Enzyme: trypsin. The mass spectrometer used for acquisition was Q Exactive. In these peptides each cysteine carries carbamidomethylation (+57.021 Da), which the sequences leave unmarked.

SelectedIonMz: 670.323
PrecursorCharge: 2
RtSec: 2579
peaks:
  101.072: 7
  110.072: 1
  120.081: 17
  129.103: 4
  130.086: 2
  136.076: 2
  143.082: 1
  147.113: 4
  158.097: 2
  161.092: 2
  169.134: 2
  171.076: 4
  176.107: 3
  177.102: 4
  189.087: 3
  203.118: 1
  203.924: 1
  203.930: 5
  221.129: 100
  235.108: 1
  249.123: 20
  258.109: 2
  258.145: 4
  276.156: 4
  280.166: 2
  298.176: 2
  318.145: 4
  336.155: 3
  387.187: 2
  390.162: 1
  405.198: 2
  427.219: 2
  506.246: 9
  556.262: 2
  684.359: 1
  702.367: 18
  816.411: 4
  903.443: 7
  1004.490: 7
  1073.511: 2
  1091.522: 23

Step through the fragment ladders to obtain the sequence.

Precursor record: m/z 670.323 | charge 2+ | neutral mass 1338.631 Da.

Series: y; read from: C-terminus; start: water plus a proton (19.018):
y1 147.113: +128.095 = K
y2 276.156: +129.043 = E
y3 405.198: +129.042 = E
y4 506.246: +101.048 = T
y6 702.367: +196.121 = a gap that could be P + V
y7 816.411: +114.044 = N
y8 903.443: +87.032 = S
y9 1004.490: +101.047 = T
y10 1091.522: +87.032 = S
Mass difference, last y ion to MH+: 248.12 = a gap that could be F + T

The b series is read from the N-terminus and starts from a proton (1.007):
b2 249.123: +248.116 = a gap that could be F + T
b3 336.155: +87.032 = S

Putting the steps together: <gap 248.116>STSN<gap 196.121>TEEK. This is not a full sequence.

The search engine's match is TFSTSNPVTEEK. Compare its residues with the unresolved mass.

- TF: calculated 248.116, observed 248.116
- PV: calculated 196.121, observed 196.121
Calculated mass 1338.630 Da; observed 1338.631 Da.

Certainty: high, 99%
Interpreted peaks: a2 (221.129); y10 (1091.522); b2 (249.123); y6 (702.367); immonium F (120.081); y4 (506.246); y8 (903.443); y9 (1004.490); b3-H2O (318.145); y7 (816.411); y1 (147.113); y1-H2O (129.103); y2-H2O (258.145); int ST-H2O (171.076); y2 (276.156); b3 (336.155); int ST (189.087); y3-H2O (387.187); int PVT-H2O (280.166); int PVTEE (556.262); int ST-CO (161.092); y3 (405.198); y1-NH3 (130.086); int PVTE (427.219); y10-H2O (1073.511); int PVT (298.176); int FS (235.108); int STSN (390.162); y6-H2O (684.359)